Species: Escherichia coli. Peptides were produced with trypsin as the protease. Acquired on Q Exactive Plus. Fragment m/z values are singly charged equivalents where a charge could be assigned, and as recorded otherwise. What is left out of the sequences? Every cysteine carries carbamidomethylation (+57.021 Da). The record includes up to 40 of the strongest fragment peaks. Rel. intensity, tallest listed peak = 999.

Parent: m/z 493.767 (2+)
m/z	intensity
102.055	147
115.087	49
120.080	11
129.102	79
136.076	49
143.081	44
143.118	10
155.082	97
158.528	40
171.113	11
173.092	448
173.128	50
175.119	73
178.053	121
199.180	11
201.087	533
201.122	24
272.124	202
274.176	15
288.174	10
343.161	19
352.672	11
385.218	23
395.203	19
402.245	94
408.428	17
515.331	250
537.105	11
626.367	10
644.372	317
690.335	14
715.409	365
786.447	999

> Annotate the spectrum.
y1 at 175.119, y3 at 402.245, y4 at 515.331, y5 at 644.372, y6 at 715.409, y7 at 786.447, b2 at 201.087, b3 at 272.124, b4 at 343.161, y3-NH3 at 385.218, y5-H2O at 626.367, a2 at 173.092, int AA-CO at 115.087, int AA at 143.081, immonium E at 102.055

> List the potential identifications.
AEAAEINLR - 0.99

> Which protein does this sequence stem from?
Glycine dehydrogenase (decarboxylating) (gcvP, Q8XD33), residues 405 to 413.